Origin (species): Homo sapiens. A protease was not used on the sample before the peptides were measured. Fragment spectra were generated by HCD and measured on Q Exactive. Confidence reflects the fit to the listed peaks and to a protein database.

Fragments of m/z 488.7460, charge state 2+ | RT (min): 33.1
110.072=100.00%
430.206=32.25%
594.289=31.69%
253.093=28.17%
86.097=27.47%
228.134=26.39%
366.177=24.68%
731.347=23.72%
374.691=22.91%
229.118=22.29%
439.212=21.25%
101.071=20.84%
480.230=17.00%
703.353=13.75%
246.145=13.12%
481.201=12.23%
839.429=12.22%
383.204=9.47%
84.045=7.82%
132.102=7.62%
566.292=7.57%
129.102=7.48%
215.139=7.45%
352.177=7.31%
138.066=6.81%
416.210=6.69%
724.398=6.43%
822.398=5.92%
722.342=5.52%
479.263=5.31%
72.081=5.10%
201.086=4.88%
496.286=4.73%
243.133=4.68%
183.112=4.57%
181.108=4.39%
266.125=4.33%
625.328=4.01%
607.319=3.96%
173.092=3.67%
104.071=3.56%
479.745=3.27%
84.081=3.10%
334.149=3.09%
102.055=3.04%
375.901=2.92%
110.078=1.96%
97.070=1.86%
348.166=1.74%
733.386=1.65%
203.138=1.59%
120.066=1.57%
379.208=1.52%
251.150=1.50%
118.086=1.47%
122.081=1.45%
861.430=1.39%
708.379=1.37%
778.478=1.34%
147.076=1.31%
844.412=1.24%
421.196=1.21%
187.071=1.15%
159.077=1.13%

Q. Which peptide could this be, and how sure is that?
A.
1. HDVELHQV: 99%

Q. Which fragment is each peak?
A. 118.09 y(1); 246.15 y(2); 383.20 y(3); 496.29 y(4); 625.33 y(5); 724.40 y(6); 839.43 y(7); 253.09 b(2); 481.20 b(4); 594.29 b(5); 731.35 b(6); 366.18 b(6)^2; 430.21 b(7)^2; 228.13 y(2)-18; 229.12 y(2)-17; 479.26 y(4)-17; 607.32 y(5)-18; 822.40 y(7)-17; 334.15 b(3)-18; 421.20 b(7)-18^2; 566.29 a(5); 703.35 a(6); 479.75 precursor-18^2; 480.23 precursor-17^2; 215.14 int EL-28; 243.13 int EL; 251.15 int LH; 266.13 int HQ; 379.21 int LHQ; 72.08 immonium V; 84.05 immonium E-18; 86.10 immonium L/I; 101.07 immonium Q; 102.06 immonium E; 110.07 immonium H

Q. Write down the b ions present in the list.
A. b2, b4, b5, b6 and b7.